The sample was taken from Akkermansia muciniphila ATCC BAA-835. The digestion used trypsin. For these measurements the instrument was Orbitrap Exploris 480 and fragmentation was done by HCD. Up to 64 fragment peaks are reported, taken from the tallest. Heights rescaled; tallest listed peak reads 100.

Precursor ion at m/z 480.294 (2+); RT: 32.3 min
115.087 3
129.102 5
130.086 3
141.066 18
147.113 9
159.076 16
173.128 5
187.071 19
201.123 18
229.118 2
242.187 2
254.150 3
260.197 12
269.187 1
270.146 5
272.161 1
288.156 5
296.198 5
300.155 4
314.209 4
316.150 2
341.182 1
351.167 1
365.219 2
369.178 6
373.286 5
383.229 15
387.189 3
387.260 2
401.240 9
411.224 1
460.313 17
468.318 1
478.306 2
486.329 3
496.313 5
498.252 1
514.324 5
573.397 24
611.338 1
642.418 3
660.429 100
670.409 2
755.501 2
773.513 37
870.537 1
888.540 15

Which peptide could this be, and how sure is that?
ADISLSLLK
P(correct): 99%

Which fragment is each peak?
129.10 y1-18, 130.09 y1-17, 147.11 y1, 159.08 a2, 173.13 int IS-28, 187.07 b2, 201.12 int IS, 229.12 int DI, 242.19 y2-18, 260.20 y2, 270.15 int SLS-18, 272.16 a3, 288.16 int SLS, 296.20 int ISL-18, 300.16 b3, 314.21 int ISL, 316.15 int DIS, 369.18 b4-18, 387.19 b4, 387.26 y7(2+), 401.24 int ISLS, 460.31 y4, 573.40 y5, 642.42 y6-18, 660.43 y6, 755.50 y7-18, 773.51 y7, 870.54 y8-18, 888.54 y8

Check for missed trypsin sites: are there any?
No missed cleavages.

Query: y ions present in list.
y1, y2, y4, y5, y6, y7 and y8.